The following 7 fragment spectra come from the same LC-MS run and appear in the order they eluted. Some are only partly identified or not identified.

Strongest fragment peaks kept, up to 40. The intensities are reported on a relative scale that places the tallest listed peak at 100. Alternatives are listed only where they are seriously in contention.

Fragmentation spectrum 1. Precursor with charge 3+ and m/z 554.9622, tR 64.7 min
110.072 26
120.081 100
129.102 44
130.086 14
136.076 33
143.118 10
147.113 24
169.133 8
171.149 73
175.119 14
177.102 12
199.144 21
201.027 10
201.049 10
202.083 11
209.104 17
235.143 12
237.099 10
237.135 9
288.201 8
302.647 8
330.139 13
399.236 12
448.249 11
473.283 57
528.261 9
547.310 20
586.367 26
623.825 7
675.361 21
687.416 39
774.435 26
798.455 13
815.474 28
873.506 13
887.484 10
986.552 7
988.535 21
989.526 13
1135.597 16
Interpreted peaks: 147.113 y1, 547.310 y5, 887.484 y9, 986.552 y10, 302.647 b5²⁺, 129.102 y1-H2O, 130.086 y1-NH3, 177.102 a2, 110.072 Imm-H, 120.081 Imm-F, 136.076 Imm-Y
Sequence: FGYVHAVSGPVVTAEK picked at isotope +2 (very likely, 90%)
Molecular formula: C77H117N19O22
From protein: H(+)-transporting two-sector ATPase (GEV33_010973, A0A8J6HBU8)
Protein's organism: Tenebrio molitor

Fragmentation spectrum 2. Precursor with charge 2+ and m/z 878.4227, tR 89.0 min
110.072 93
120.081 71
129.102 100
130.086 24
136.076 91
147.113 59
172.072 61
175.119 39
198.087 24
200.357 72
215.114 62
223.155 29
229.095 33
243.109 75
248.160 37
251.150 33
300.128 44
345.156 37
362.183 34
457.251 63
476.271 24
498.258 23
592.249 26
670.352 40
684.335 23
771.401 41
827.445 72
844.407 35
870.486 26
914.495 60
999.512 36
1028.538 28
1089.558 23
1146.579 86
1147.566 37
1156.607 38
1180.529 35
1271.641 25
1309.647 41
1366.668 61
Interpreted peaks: 147.113 y1, 248.160 y2, 476.271 y4, 670.352 y5, 771.401 y6, 999.512 y8, 1146.579 y9, 1309.647 y10, 1366.668 y11, 172.072 b3, 243.109 b4, 129.102 y1-H2O, 130.086 y1-NH3, 592.249 b7-H2O, 215.114 a4, 110.072 Imm-H, 120.081 Imm-F, 136.076 Imm-Y
Sequence: GGGAFGYFEVTH(cam)DITK (likely, 75%)

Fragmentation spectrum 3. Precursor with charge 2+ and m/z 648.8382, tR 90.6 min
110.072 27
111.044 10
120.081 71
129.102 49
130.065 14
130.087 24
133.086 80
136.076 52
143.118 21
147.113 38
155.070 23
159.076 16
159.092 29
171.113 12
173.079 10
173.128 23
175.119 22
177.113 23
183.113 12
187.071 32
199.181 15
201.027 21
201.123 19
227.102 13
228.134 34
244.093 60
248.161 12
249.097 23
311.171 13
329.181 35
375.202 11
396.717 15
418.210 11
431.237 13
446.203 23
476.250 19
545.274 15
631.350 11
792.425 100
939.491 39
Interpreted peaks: 147.113 y1, 248.161 y2, 792.425 y7, 396.717 y7²⁺, 939.491 y8, 187.071 b2, 244.093 b3, 129.102 y1-H2O, 130.087 y1-NH3, 159.076 a2, 446.203 int(FPSN), 545.274 int(PSNFV), 120.081 Imm-F
Sequence: GEGLFPSNFVTK picked at isotope +1 (near certain, 99%)
Molecular formula: C60H90N14O18
From protein: Signal transducing adapter molecule 1 (GEV33_007307, A0A8J6LB78)
Protein's organism: Tenebrio molitor

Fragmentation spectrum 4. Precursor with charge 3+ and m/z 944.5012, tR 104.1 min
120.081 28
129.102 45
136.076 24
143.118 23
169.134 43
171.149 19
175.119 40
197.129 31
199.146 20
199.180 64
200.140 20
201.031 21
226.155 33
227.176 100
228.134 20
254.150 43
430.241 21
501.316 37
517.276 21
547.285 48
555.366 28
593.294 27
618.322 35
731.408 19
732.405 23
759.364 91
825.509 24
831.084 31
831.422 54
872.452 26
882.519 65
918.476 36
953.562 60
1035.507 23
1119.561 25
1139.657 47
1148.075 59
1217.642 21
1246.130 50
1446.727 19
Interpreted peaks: 175.119 y1, 547.285 y5, 759.364 y7, 872.452 y8, 1035.507 y19²⁺, 1119.561 y21²⁺, 1148.075 y22²⁺, 1246.130 y24²⁺, 831.084 y24³⁺, 227.176 b2, 199.180 a2, 254.150 int(PVG), 831.422 y24³⁺+i
Sequence: LIIPVGPAGGDQQLEQVDKLPDGSVER picked at isotope +1 (very likely, 90%)
Molecular formula: C123H204N34O42
From protein: Protein-L-isoaspartate(D-aspartate) O-methyltransferase (GEV33_011710, A0A8J6HA86)
Protein's organism: Tenebrio molitor

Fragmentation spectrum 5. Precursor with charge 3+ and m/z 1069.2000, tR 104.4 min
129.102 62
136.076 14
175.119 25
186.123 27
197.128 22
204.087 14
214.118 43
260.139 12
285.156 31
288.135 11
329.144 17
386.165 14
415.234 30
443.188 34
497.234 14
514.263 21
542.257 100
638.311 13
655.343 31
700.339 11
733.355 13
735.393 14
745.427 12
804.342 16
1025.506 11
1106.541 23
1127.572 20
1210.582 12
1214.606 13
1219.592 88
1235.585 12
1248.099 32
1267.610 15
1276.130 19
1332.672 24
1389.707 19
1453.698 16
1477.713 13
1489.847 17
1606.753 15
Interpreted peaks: 175.119 y1, 735.393 y5, 1106.541 y8, 1235.585 y9, 1477.713 y11, 1606.753 y12, 1219.592 y20²⁺, 1276.130 y21²⁺, 1332.672 y22²⁺, 214.118 b2, 329.144 b3, 443.188 b4, 542.257 b5, 655.343 b6, 1214.606 b11, 1210.582 y20-H2O²⁺, 1267.610 y21-NH3²⁺, 638.311 b6-NH3, 129.102 a1, 186.123 a2, 514.263 a5, 386.165 int(GDNV), 136.076 Imm-Y
Sequence: (cam)-VGDNVLLPEYGGTKVELEENQEYHLFR (likely, 70%)

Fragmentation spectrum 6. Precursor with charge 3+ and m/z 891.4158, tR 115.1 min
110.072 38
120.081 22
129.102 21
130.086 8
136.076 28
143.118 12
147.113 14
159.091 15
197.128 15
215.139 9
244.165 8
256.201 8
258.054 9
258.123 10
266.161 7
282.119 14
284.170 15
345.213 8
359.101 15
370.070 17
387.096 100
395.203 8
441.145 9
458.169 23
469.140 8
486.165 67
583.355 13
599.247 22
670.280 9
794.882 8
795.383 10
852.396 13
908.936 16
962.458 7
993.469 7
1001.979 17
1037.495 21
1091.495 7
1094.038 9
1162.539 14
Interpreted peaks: 147.113 y1, 284.170 y2, 962.458 y7, 1091.495 y8, 1162.539 y9, 794.882 y13²⁺, 852.396 y14²⁺, 908.936 y15²⁺, 1001.979 y16²⁺, 1037.495 y17²⁺, 1094.038 y18²⁺, 258.054 b2, 387.096 b3, 486.165 b4, 599.247 b5, 670.280 b6, 129.102 y1-H2O, 130.086 y1-NH3, 266.161 y2-H2O, 395.203 y3-H2O, 993.469 y16-NH3²⁺, 370.070 b3-NH3, 469.140 b4-NH3, 359.101 a3, 458.169 a4, 258.123 int(AW), 110.072 Imm-H, 136.076 Imm-Y, 159.091 Imm-W, 795.383 y13²⁺+i
Sequence: C(cam)N(-nh3)EVIAWLDANQLAEKEEYEHK (likely, 75%)

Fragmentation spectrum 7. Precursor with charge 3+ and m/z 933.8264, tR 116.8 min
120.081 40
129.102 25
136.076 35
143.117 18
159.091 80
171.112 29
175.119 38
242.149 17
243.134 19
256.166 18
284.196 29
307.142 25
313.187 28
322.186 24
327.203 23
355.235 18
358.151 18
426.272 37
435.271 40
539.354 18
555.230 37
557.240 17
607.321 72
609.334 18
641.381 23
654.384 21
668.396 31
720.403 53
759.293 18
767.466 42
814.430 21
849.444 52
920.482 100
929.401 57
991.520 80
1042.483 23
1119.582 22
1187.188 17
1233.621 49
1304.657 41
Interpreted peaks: 175.119 y1, 322.186 y2, 435.271 y3, 607.321 y5, 720.403 y6, 849.444 y7, 920.482 y8, 991.520 y9, 1119.582 y10, 1233.621 y11, 1304.657 y12, 171.112 b2, 284.196 b3, 355.235 b4, 426.272 b5, 539.354 b6, 668.396 b7, 767.466 b8, 143.117 a2, 243.134 int(LE), 256.166 int(AIA), 327.203 int(AIAA), 120.081 Imm-F
Sequence: VAIAALEVLEEENLANQAAELGDIFR picked at isotope +1 (near certain, 99%)
Molecular formula: C123H200N32O42
From protein: Ornithine aminotransferase (GEV33_012668, A0A8J6H9W9)
Protein's organism: Tenebrio molitor

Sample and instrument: Sample species: Tenebrio molitor. Sample conditions: material: ovary; time: 1 days post-eclosion. Protease: trypsin. Acquisition: HCD on Q Exactive HF.